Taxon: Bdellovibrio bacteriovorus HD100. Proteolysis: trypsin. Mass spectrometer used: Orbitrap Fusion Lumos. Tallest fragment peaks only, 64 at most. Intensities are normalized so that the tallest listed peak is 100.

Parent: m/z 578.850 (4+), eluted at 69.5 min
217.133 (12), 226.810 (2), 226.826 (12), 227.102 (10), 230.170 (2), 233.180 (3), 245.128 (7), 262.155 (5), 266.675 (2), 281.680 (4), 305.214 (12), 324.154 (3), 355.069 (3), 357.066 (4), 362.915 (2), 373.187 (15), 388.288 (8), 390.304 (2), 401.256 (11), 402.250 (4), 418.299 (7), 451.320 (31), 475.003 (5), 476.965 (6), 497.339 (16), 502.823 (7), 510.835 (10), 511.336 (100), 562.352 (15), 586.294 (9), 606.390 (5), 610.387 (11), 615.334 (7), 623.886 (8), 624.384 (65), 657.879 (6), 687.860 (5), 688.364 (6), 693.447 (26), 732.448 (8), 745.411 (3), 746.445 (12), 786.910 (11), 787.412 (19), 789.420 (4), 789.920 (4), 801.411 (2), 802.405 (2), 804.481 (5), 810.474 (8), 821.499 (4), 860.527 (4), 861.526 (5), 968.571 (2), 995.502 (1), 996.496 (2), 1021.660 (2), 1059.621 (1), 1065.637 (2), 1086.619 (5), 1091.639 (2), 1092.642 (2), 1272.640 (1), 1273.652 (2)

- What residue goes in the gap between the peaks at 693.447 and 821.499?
  The gap equals 128.052 and corresponds to glutamine (Q), which has a residue mass of 128.059.

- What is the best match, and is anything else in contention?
  [TMTpro]-LNGK[TMTpro]PEPFQLEK[TMTpro] (confidence 0.99)

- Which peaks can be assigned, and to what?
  {"451.320": "y1", "693.447": "y3", "821.499": "y4", "968.571": "y5", "418.299": "b1", "1021.660": "b4", "511.336": "b4²⁺", "624.384": "b6²⁺", "746.445": "b8²⁺", "810.474": "b9²⁺", "562.352": "y2-H2O", "281.680": "y2-H2O²⁺", "804.481": "y4-NH3", "402.250": "y4-H2O²⁺", "502.823": "b4-NH3²⁺", "390.304": "a1", "217.133": "int. PF-CO", "227.102": "int. PE", "245.128": "int. PF", "324.154": "int. PEP", "373.187": "int. PFQ", "305.214": "whole tag"}